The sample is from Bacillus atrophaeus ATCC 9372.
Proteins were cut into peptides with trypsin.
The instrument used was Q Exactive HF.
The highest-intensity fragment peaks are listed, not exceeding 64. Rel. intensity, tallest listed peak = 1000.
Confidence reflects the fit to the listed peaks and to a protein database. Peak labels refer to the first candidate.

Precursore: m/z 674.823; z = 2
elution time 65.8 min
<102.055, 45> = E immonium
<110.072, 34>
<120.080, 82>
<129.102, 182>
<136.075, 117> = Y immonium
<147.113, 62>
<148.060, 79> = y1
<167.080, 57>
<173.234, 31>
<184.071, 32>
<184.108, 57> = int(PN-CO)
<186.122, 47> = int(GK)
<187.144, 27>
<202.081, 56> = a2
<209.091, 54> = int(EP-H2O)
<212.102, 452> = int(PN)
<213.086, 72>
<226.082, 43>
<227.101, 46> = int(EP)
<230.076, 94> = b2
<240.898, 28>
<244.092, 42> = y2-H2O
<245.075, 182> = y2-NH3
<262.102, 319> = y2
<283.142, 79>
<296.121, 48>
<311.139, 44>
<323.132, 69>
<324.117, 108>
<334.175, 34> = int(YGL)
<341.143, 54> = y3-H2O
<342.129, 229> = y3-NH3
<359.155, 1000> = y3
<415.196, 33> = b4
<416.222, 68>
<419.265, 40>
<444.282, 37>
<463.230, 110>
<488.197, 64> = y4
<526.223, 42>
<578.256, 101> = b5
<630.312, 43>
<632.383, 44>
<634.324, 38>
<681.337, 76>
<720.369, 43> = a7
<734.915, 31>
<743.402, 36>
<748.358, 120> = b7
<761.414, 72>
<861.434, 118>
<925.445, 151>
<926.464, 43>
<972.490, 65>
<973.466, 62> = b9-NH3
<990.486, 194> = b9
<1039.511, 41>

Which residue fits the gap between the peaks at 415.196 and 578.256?
For a gap of 163.060, the match is tyrosine (Y), with residue mass 163.063.

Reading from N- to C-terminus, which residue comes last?
That is glutamate (E).

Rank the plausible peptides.
NDGKYGLIEPNE [confident]

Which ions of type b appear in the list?
b2, b4, b5, b7 and b9.

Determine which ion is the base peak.
Assignment for m/z 359.155: y3, i.e. the last 3 residues (PNE), charge 1+.

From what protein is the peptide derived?
Ribosome hibernation promoting factor (hpf, A0ABM5M1D2), residues 177 to 188.